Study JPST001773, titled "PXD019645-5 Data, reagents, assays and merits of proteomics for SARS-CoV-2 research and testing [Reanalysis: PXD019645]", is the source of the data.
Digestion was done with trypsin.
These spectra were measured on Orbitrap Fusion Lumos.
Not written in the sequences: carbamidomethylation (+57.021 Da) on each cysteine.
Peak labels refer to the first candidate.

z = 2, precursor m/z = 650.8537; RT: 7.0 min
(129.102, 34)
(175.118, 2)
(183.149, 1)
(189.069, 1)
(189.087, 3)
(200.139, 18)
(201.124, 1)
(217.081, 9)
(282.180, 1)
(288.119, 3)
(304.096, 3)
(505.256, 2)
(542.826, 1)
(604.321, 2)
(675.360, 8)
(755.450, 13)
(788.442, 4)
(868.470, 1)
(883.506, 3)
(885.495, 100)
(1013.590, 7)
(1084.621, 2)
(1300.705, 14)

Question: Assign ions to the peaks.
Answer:
- y1 +R, 175.118
- y4 +CLG, 505.256
- y5 +V, 604.321
- y6 +A, 675.360
- y7 +L, 788.442
- y8 +P, 885.495
- y9 +K, 1013.590
- y10 +A, 1084.621
- b2 +SE, 217.081
- b3 +A, 288.119
- y8-NH3, 868.470
- a2, 189.087
- precursor, 1300.705
- AK internal, 200.139
- PLA internal, 282.180

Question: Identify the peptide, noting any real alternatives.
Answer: {"SEAKPLAVCLGR": 0.99}

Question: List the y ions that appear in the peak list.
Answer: y1, y4, y5, y6, y7, y8, y9 and y10.